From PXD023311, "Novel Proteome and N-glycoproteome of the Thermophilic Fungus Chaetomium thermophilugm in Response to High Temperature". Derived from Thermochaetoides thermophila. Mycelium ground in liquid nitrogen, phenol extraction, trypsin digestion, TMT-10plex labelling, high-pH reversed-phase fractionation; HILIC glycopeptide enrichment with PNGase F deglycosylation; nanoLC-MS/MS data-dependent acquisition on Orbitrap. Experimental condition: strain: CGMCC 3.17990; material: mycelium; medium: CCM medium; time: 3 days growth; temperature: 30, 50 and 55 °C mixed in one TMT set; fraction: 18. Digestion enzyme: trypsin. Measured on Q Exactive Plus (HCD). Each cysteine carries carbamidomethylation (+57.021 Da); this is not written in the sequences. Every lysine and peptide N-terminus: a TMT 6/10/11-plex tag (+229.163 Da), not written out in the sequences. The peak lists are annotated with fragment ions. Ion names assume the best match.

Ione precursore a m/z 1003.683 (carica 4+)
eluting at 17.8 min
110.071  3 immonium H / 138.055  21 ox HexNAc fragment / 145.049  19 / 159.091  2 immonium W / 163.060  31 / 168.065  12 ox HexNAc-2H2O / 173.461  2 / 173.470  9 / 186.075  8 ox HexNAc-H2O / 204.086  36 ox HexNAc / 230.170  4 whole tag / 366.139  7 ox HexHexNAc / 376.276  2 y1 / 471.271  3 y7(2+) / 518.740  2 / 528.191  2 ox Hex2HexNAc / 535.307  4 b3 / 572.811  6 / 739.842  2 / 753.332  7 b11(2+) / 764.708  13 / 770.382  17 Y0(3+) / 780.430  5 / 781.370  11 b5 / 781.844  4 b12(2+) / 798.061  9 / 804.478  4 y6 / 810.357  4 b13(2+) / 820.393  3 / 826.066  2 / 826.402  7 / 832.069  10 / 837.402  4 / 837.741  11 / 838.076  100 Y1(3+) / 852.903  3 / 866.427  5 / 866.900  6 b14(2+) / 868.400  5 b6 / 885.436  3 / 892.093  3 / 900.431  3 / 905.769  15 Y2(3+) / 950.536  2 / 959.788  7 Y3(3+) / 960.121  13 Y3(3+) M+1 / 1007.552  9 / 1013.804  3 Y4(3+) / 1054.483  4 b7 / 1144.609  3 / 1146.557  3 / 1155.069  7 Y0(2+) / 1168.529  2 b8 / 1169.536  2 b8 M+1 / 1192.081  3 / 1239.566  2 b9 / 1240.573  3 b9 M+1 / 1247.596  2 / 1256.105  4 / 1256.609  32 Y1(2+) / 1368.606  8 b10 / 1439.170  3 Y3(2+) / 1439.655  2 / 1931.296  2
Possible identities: {"AAYMDSWNAEHGGISN[Glycan:HexNAc2Hex8]K": 0.90}
PTMs: an N-glycan of composition HexNAc2Hex8 on N16
Calculated monoisotopic mass: 4010.7125 Da
Intensity explained: 67%
Bonds covered: 12 of 16
Source protein: Probable alpha/beta-glucosidase agdC (CTHT_0050770, G0SD45)
Taxon: Chaetomium thermophilum
Neutral mass: 4010.703 Da